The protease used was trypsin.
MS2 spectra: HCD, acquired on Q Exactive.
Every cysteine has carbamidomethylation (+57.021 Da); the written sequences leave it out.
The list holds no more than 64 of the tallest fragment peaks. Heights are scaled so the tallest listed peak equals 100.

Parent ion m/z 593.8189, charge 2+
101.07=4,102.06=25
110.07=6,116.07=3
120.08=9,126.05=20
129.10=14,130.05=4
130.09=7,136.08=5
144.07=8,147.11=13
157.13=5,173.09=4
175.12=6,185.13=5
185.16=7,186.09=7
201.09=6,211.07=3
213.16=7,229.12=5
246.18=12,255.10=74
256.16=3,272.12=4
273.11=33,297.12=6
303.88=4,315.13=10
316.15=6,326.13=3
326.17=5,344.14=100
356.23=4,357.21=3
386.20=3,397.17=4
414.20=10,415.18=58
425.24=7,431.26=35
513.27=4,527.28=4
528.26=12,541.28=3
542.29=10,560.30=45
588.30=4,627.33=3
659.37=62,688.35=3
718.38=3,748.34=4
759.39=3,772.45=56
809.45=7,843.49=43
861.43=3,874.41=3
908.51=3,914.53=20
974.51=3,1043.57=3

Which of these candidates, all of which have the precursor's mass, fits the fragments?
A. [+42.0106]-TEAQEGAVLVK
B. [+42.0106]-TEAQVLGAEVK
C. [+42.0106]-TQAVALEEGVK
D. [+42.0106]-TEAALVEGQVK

D, that is, [+42.0106]-TEAALVEGQVK.

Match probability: 99%
Interpreted peaks: b3 = 344.14 | b2-18 = 255.10 | y6 = 659.37 | b4 = 415.18 | y7 = 772.45 | y5 = 560.30 | y8 = 843.49 | y4 = 431.26 | b2 = 273.11 | E immonium = 102.06 | y9 = 914.53 | y1-18 = 129.10 | y1 = 147.11 | b5 = 528.26 | y2 = 246.18 | int EGQ = 315.13 | int VEGQ = 414.20 | y5-18 = 542.29 | b1 = 144.07 | int GQ = 186.09 | int LV = 213.16 | int LV-28 = 185.16 | y1-17 = 130.09 | a3 = 316.15 | int EGQ-18 = 297.12 | int EA = 201.09 | int AL-28 = 157.13 | int AL = 185.13 | int VE = 229.12 | b4-18 = 397.17 | int EA-28 = 173.09 | int EAA = 272.12 | y3-18 = 356.23 | Q immonium = 101.07 | y3-17 = 357.21 | b3-18 = 326.13 | a1 = 116.07 | int AAL = 256.16 | b6 = 627.33 | y10 = 1043.57